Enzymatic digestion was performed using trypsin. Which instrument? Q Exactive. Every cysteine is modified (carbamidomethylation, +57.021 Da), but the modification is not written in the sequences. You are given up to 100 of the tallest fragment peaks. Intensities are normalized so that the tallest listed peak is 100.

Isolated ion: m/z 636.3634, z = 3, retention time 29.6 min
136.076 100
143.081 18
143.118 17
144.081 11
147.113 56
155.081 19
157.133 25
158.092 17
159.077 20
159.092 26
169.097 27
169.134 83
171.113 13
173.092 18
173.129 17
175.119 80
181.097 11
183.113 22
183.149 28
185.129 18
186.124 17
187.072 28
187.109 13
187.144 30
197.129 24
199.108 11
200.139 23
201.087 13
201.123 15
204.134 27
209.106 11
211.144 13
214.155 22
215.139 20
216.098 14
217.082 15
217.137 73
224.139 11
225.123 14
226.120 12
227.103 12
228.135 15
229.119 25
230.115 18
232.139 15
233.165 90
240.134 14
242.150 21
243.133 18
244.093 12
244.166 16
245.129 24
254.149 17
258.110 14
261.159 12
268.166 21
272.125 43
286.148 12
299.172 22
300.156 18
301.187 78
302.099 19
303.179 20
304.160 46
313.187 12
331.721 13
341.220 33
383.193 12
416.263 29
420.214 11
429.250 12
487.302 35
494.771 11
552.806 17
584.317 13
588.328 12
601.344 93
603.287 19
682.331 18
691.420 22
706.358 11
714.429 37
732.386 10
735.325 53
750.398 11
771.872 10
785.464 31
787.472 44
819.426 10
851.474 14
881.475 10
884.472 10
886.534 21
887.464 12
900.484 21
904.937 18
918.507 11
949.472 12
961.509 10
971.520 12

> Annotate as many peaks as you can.
y1 +R: 175.119
y2 +G: 232.139
y3 +A: 303.179
y4 +L: 416.263
y5 +A: 487.302
y6 +N: 601.344
y7 +L: 714.429
y8 +A: 785.464
y9 +D: 900.484
y10 +A: 971.520
b2 +QL: 242.150
b3 +A: 313.187
y1-NH3: 158.092
y3-NH3: 286.148
y6-NH3: 584.317
b2-H2O: 224.139
b2-NH3: 225.123
b5-NH3(2+): 261.159
b7-NH3: 691.420
b11-H2O(2+): 552.806
b12-H2O(2+): 588.328
a2: 214.155
internal ADA: 258.110
internal PAV: 268.166
internal ALN: 299.172
internal LDA: 300.156
internal DAD: 302.099

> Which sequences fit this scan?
{"QLAKPAVLDADALNALAGR": 0.99}

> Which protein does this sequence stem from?
Bifunctional NAD(P)H-hydrate repair enzyme (nnr, A0A0K2GIS6), residues 354 to 372.

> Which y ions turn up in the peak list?
y1, y2, y3, y4, y5, y6, y7, y8, y9 and y10.